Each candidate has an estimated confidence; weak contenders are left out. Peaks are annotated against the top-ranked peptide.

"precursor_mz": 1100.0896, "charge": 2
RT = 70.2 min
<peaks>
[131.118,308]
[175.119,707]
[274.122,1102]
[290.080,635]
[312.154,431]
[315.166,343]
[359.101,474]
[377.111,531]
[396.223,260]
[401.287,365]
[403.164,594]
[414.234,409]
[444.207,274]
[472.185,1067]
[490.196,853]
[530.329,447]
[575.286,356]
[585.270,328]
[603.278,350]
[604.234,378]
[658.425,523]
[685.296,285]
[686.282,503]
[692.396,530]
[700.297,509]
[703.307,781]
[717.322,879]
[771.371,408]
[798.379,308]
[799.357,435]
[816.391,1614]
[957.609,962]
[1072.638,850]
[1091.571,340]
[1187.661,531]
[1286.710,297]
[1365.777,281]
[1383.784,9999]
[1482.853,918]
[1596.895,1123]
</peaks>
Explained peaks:
175.119: y1
401.287: y3
530.329: y4
658.425: y5
957.609: y8
1072.638: y9
1187.661: y10
1383.784: y12
692.396: y12++
1482.853: y13
1596.895: y14
274.122: b2
403.164: b3
490.196: b4
603.278: b5
717.322: b6
816.391: b7
1365.777: y12-H2O
472.185: b4-H2O
585.270: b5-H2O
700.297: b6-NH3
798.379: b7-H2O
575.286: a5
1091.571: p-NH3++
290.080: internal C[+57.0215]E
312.154: internal PVD
315.166: internal SLN
359.101: internal C[+57.0215]ES-H2O
377.111: internal C[+57.0215]ES
414.234: internal SLNV
444.207: internal ESLN
Assignment: IC[+57.0215]ESLNVPVDDSLVKELIR (confidence 99%)
Mods: carbamidomethylation on C2; Chemical formula: C95H163N25O32S; Intensity explained: 89%

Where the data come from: The sample was prepared from Homo sapiens. The sample: material: ejaculated spermatozoa. The protease here was trypsin. Ions fragmented via HCD.